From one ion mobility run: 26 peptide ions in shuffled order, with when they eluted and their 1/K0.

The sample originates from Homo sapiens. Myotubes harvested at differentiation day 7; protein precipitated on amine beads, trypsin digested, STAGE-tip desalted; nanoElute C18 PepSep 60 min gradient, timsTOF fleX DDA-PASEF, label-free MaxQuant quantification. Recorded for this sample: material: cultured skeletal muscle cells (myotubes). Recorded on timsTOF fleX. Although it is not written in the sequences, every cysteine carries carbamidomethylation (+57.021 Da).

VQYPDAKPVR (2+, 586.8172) RT 10.5 min; 1/K0 = 0.856
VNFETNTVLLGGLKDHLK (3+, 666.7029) RT 33.2 min; 1/K0 = 0.881
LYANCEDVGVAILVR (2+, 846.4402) RT 36.8 min; 1/K0 = 1.001
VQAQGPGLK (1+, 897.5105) RT 9.0 min; 1/K0 = 1.262
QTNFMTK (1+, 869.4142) RT 10.2 min; 1/K0 = 1.241
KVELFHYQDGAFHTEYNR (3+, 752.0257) RT 22.6 min; 1/K0 = 0.884
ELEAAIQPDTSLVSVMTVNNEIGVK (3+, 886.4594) RT 50.1 min; 1/K0 = 0.986
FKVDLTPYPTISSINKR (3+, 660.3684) RT 30.6 min; 1/K0 = 0.910
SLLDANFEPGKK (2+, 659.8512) RT 23.0 min; 1/K0 = 0.904
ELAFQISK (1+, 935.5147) RT 24.2 min; 1/K0 = 1.276
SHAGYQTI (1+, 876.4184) RT 10.1 min; 1/K0 = 1.239
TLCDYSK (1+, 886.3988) RT 8.9 min; 1/K0 = 1.250
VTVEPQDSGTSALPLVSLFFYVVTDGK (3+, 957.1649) RT 65.6 min; 1/K0 = 1.068
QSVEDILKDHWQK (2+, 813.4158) RT 26.9 min; 1/K0 = 0.992
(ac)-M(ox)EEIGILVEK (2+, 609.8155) RT 38.4 min; 1/K0 = 0.892
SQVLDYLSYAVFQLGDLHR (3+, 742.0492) RT 58.0 min; 1/K0 = 0.910
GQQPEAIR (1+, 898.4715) RT 8.0 min; 1/K0 = 1.242
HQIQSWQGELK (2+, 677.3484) RT 15.3 min; 1/K0 = 0.905
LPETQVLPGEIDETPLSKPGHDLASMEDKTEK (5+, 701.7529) RT 33.0 min; 1/K0 = 0.878
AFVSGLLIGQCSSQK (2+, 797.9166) RT 32.8 min; 1/K0 = 1.022
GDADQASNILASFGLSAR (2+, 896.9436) RT 47.8 min; 1/K0 = 1.019
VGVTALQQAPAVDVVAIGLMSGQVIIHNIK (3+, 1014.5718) RT 61.1 min; 1/K0 = 1.141
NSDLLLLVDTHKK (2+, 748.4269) RT 24.8 min; 1/K0 = 1.016
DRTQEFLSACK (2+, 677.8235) RT 15.3 min; 1/K0 = 0.883
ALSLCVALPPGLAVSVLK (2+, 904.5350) RT 55.6 min; 1/K0 = 1.062
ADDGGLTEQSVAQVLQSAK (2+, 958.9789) RT 36.9 min; 1/K0 = 1.092